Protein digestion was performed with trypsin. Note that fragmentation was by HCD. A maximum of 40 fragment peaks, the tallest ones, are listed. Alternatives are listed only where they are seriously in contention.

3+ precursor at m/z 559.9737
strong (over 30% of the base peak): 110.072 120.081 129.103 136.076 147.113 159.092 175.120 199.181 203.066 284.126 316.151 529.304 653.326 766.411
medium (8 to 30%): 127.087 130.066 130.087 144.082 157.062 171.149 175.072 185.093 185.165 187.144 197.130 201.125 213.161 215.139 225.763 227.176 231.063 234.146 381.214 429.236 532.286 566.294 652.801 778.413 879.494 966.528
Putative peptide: SDIIVSPSILSANFSK (firm)
Mods: none | Elemental formula: C75H124N18O25 | Monoisotopic mass: 1676.8985 Da | Precursor mass error: +0.5 ppm | Backbone bonds with an ion: 11 of 15 | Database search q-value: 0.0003 | Observed mass: 1676.899 Da | Order not shown by the fragments: S1-D2, V5-P7, A12-N13
Assignments: 147.113 (y(1) +K), 234.146 (y(2) +S), 381.214 (y(3) +F), 566.294 (y(5) +AN), 653.326 (y(6) +S), 766.411 (y(7) +L), 879.494 (y(8) +I), 966.528 (y(9) +S), 203.066 (b(2) +SD), 316.151 (b(3) +I), 429.236 (b(4) +I), 129.103 (y(1)-H2O), 130.087 (y(1)-NH3), 175.072 (a(2)), 185.093 (int. SP), 185.165 (int. IV-CO), 199.181 (int. II-CO), 201.125 (int. SI), 213.161 (int. IV), 227.176 (int. II), 120.081 (immonium F)